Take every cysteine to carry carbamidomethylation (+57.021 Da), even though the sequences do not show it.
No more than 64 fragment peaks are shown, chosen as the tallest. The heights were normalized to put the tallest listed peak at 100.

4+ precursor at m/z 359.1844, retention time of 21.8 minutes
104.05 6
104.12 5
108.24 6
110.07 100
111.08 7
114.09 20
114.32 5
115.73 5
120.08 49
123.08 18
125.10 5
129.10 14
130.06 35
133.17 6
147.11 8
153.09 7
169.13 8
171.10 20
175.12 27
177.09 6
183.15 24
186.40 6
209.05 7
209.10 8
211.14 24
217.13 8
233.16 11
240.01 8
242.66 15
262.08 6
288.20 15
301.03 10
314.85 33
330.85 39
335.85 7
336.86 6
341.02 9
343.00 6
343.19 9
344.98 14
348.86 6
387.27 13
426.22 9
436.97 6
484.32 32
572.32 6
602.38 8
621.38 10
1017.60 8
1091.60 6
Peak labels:
104.05: imm M
110.07: imm H
175.12: y_1
242.66: y_4 2+
288.20: y_2
343.19: b_2
387.27: y_3
426.22: b_3-CH4SO
484.32: y_4
621.38: y_5
Ranked matches:
#1 RWM(+15.99)ADHHPVLR (confidence 99%)
Molecular formula: C63H96N22O15S | Calculated monoisotopic mass: 1432.7146 Da | Precursor error: -4.3 ppm | Backbone bonds with an ion: 6 of 10 | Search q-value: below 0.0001

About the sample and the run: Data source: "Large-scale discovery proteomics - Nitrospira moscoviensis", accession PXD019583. Source species: Nitrospira moscoviensis. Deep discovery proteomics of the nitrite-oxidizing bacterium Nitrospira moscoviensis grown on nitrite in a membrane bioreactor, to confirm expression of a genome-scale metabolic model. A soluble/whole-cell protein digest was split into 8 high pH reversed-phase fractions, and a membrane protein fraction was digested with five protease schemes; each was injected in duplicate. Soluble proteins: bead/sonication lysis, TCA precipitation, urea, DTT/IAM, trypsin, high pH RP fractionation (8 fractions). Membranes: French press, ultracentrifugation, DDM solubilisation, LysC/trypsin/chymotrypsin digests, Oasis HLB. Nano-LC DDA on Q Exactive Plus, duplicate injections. Sample details: run type: fraction series; strain: M-1; genome: NZ_CP011801.1; material: cells; medium: NOB mineral salts medium with nitrite; setting: membrane bioreactor, steady state; extract: soluble protein fraction, high pH reversed-phase fractionated; fraction: high pH fraction 6. Proteins were subjected to digestion with trypsin.